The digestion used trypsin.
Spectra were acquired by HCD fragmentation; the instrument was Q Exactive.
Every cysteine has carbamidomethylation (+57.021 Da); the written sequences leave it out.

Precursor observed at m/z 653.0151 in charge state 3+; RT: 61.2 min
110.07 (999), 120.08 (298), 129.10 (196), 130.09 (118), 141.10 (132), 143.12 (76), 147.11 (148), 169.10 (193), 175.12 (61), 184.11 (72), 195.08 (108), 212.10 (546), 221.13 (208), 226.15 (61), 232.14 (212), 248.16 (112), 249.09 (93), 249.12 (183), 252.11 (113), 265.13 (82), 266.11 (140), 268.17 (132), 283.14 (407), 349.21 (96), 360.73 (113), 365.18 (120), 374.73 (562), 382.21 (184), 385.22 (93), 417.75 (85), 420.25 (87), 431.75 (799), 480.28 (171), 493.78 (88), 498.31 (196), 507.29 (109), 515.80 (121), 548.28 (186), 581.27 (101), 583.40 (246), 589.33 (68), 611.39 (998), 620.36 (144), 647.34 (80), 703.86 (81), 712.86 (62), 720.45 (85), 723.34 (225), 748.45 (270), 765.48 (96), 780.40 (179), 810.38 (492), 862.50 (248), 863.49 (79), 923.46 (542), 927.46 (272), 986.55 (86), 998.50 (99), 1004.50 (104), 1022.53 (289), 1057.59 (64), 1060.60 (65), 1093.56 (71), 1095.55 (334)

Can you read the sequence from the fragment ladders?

Precursor: m/z 653.0151; charge: 3+; neutral mass: 1956.023 Da.

In the y series, reading runs from the C-terminus and begins at water plus a proton (19.018):
y1 147.11: +128.09 = K
y2 248.16: +101.05 = T
y3 349.21: +101.05 = T
y4 420.25: +71.04 = A
y6 620.36: +200.11 = tentatively L/I + S, or T + V, order unknown
y7 780.40: +160.04 = C(+57.02)
y8 927.46: +147.06 = F
y9 998.50: +71.04 = A
y10 1095.55: +97.05 = P
MH+ exceeds the last y ion by 861.48, corresponding to an open gap

The b series goes from the N-terminus, and its starting value is a proton (1.007):
b ion 385.22: +384.21 = an open gap
b ion 498.31: +113.09 = L/I
b ion 611.39: +113.08 = L/I
b ion 748.45: +137.06 = H
b ion 862.50: +114.05 = N

Result: <gap 384.21>LLHNPAFC<gap 200.11>ATTK, incomplete where a mass is shown. L is written for L/I.

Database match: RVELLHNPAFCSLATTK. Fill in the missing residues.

RVE weighs 384.212, for the gap of 384.21.
SL weighs 200.116, for the gap of 200.11.
Peptide mass: 1956.025 Da (calculated).

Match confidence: secure, 99%
Explained peaks:
Imm-H: 110.07
Imm-F: 120.08
y_1-H2O: 129.10
y_1-NH3: 130.09
internal PA-CO: 141.10
y_1: 147.11
internal PA: 169.10
b_3-H2O++: 184.11
internal NP: 212.10
y_2: 248.16
internal HN: 252.11
internal NPA: 283.14
y_3: 349.21
b_6++: 374.73
b_3: 385.22
y_4: 420.25
b_7++: 431.75
b_8++: 480.28
b_4: 498.31
b_9-NH3++: 507.29
b_9++: 515.80
y_10++: 548.28
a_5: 583.40
b_10++: 589.33
b_5: 611.39
y_6: 620.36
p-NH3+++: 647.34
b_12-H2O++: 703.86
b_12++: 712.86
a_6: 720.45
b_6: 748.45
y_7: 780.40
b_7: 862.50
y_8: 927.46
y_9: 998.50
y_10: 1095.55